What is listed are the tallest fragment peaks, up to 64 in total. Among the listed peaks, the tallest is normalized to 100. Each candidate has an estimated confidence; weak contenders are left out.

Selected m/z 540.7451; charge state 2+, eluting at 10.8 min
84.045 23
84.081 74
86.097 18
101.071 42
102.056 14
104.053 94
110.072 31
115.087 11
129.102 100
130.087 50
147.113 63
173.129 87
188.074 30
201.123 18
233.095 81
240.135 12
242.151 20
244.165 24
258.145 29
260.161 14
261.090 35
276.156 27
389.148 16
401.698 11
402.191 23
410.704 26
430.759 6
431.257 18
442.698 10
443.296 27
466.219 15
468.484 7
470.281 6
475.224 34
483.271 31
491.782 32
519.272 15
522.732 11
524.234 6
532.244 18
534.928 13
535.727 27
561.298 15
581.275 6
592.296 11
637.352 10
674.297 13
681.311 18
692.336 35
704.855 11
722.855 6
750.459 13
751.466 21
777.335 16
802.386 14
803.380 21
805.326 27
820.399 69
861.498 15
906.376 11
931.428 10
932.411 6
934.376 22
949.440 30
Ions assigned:
* 147.113 = y1
* 276.156 = y2
* 561.298 = y4
* 692.336 = y5
* 820.399 = y6
* 410.704 = y6²⁺
* 949.440 = y7
* 475.224 = y7²⁺
* 261.090 = b2
* 389.148 = b3
* 805.326 = b6
* 934.376 = b7
* 129.102 = y1-H2O
* 130.087 = y1-NH3
* 258.145 = y2-H2O
* 802.386 = y6-H2O
* 803.380 = y6-NH3
* 401.698 = y6-H2O²⁺
* 402.191 = y6-NH3²⁺
* 931.428 = y7-H2O
* 932.411 = y7-NH3
* 466.219 = y7-H2O²⁺
* 233.095 = a2
* 777.335 = a6
* 906.376 = a7
* 84.045 = imm(E-H2O)
* 84.081 = imm(K-NH3)
* 101.071 = imm(Q)
* 102.056 = imm(E)
* 104.053 = imm(M)
Suggested sequence: MEQMREEK
Probability: 99%
Competing matches: none close
Modifications: none
Theoretical neutral mass: 1079.4740 Da
Cleavages seen: 6 of 7
Protein's organism: Homo sapiens

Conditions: The sample was sourced from Homo sapiens. Sample conditions: strain: U2OS; treatment: untreated; time: 0 h; extract: His10-SUMO-2 conjugate purification (denaturing). Enzyme used for proteolysis: trypsin. Fragmented by HCD.